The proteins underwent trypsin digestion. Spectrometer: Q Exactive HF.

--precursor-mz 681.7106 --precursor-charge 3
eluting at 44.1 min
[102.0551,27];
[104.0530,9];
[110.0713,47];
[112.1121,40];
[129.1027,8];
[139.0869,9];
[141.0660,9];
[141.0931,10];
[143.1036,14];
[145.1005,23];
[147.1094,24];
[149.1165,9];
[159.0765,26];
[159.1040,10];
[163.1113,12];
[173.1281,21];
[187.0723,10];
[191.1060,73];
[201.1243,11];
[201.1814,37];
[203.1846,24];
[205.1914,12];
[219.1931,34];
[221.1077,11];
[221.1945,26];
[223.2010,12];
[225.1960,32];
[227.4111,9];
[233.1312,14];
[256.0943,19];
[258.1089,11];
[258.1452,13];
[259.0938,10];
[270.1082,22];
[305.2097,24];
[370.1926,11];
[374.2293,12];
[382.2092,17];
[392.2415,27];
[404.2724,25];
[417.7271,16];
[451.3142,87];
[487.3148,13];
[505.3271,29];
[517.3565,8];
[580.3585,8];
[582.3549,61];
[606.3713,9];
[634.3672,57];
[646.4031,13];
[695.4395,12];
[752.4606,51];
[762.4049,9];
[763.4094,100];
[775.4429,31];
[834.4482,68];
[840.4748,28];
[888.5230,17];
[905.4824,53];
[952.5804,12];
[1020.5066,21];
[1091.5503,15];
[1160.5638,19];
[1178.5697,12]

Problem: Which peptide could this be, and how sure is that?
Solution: [iTRAQ8plex]-SLEEAAN[Deamidated]ASLGLMK[iTRAQ8plex] (prob. 99%)

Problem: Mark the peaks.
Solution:
- 102.06: E immonium
- 104.05: M immonium
- 141.07: internal AS-H2O
- 159.08: internal AS
- 173.13: internal SL-CO
- 201.12: internal SL
- 258.11: internal AAN[Deamidated]
- 258.15: internal SLG
- 305.21: intact tag
- 392.24: b1
- 451.31: y1
- 487.31: b2-H2O
- 505.33: b2
- 582.35: y2
- 606.37: a3
- 634.37: b3
- 695.44: y3
- 752.46: y4
- 763.41: b4
- 834.45: b5
- 905.48: b6
- 952.58: y6
- 1020.51: b7
- 1091.55: b8
- 1160.56: b9-H2O
- 1178.57: b9